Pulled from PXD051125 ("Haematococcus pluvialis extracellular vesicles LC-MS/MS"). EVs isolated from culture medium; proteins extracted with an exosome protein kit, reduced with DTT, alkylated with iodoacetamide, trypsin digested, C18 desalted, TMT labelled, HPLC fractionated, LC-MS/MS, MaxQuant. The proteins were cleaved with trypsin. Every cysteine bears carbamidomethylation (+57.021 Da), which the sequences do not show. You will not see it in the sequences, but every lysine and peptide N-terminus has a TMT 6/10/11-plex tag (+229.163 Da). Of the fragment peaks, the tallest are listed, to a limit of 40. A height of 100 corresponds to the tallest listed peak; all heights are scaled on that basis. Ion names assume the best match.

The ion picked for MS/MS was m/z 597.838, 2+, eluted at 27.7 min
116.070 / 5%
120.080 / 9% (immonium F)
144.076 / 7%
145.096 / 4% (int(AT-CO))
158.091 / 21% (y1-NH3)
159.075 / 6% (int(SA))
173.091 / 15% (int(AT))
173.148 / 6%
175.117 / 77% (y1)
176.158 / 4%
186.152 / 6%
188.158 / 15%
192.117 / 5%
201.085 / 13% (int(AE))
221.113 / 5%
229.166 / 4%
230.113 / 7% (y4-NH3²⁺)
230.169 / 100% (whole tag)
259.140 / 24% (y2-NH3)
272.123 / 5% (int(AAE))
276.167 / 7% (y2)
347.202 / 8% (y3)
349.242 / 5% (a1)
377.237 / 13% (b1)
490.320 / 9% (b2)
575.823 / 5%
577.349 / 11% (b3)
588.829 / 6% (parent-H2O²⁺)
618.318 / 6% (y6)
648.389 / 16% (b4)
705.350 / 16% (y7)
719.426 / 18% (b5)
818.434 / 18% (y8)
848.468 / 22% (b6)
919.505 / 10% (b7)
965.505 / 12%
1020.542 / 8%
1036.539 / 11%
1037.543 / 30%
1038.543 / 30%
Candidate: FISAAEATR
Assignment confidence: 0.99
Competing matches: none found
Modifications: only the fixed ones; Calculated mass: 1193.6607 Da; Share of listed intensity explained: 74%; Bond coverage: 8 of 8; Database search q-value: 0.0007; Protein match: Uncharacterized protein (HaLaN_15997, A0A699ZCE4); Position in protein: 64-72; Neutral mass: 1193.661 Da; Residues whose order the peaks leave open: none